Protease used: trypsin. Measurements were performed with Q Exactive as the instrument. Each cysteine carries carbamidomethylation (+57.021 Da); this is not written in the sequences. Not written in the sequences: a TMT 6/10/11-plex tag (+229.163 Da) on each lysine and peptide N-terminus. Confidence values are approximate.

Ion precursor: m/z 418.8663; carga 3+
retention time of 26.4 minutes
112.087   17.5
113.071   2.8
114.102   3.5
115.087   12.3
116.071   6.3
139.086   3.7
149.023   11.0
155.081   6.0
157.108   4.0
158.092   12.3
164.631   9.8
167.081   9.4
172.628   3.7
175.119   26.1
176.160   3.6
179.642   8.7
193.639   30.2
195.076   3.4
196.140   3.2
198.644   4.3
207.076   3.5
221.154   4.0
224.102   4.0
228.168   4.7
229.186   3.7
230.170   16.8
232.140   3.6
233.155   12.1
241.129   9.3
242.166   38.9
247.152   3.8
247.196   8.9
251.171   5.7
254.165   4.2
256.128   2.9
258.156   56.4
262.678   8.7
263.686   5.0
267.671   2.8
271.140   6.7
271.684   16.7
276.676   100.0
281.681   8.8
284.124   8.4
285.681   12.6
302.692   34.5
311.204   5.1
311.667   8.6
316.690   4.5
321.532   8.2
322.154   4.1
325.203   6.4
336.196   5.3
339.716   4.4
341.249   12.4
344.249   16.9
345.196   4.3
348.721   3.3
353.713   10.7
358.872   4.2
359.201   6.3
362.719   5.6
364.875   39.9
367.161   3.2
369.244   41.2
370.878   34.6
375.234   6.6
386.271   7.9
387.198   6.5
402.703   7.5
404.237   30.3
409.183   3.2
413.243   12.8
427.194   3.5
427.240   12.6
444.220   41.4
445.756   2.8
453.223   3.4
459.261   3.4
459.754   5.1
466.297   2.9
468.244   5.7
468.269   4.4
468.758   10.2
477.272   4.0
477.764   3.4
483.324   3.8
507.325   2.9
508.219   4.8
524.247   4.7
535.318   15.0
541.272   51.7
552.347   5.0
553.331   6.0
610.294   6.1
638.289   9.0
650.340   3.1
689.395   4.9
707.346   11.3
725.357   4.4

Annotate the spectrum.
mz,ion
112.087,imm(R-NH3)
157.108,y1-H2O
158.092,y1-NH3
175.119,y1
193.639,b1++
230.170,cleaved tag
242.166,b2++
258.156,y2-CH4SO
276.676,b3-H3PO4++
284.124,int(PGE)
322.154,y2
325.203,b4-H3PO4++
353.713,b5-H3PO4++
386.271,b1
387.198,y3-CH4SO
402.703,b5++
444.220,y4-CH4SO
466.297,b2-NH3
483.324,b2
508.219,y4
541.272,y5-CH4SO
552.347,b3-H3PO4

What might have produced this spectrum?
RPS[+79.9663]PGEM[+15.9949]R
Assignment confidence: 0.99

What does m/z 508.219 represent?
It is y4 at m/z 508.219: the last 4 residues (GEMR), charge 1+.

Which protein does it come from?
Phostensin (PPP1R18, Q6NYC8), residues 123 to 130.

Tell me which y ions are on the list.
y1, y2 and y4.

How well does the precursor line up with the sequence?
Calculation gives m/z 418.8670, hence an error of -1.6 ppm.